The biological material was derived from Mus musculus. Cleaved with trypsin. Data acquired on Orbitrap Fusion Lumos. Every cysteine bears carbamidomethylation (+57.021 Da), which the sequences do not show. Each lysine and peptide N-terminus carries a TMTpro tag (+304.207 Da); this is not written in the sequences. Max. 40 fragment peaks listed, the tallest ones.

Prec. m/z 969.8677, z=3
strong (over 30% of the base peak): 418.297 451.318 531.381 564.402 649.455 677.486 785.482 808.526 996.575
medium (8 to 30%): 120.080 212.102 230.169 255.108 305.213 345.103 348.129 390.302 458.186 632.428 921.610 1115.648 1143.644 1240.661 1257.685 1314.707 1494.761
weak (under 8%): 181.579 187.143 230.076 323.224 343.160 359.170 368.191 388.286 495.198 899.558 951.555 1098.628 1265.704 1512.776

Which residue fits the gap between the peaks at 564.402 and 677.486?
A gap of 113.084 fits leucine or isoleucine (L/I), residue mass 113.084.

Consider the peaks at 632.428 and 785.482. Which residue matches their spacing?
Spacing 153.054 -> histidine (H) with oxidation, residue mass 153.054.

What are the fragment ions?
{"y1 +K": 451.318, "y2 +I": 564.402, "y3 +L": 677.486, "y4 +M": 808.526, "y5 +I": 921.610, "y8 +DND": 1265.704, "b1 +I": 418.297, "b2 +I": 531.381, "b3 +T": 632.428, "b4 +H(+15.99)": 785.482, "b6 +PN": 996.575, "b7 +F": 1143.644, "b8 +N": 1257.685, "b9 +G": 1314.707, "b8-17": 1240.661, "b11-17": 1512.776, "a1": 390.302, "a7": 1115.648, "internal-PN": 212.102, "internal-DN": 230.076, "internal-TH(+15.99)": 255.108, "internal-LDN": 343.160, "internal-DND": 345.103, "internal-PNF": 359.170, "internal-ITH(+15.99)": 368.191, "internal-LDND": 458.186, "Imm-F": 120.080, "intact tag": 305.213}

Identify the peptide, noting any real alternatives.
IITH(+15.99)PNFNGNTLDNDIMLIK [high, 90%]

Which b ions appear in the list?
b1, b2, b3, b4, b6, b7, b8 and b9.

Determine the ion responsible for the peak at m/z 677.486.
Peak at m/z 677.486, assigned y3: the last 3 residues (LIK), charge 1+.

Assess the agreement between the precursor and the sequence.
Using the theoretical m/z of 969.8680, one obtains an error of -0.3 ppm.

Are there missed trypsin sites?
Count: 0.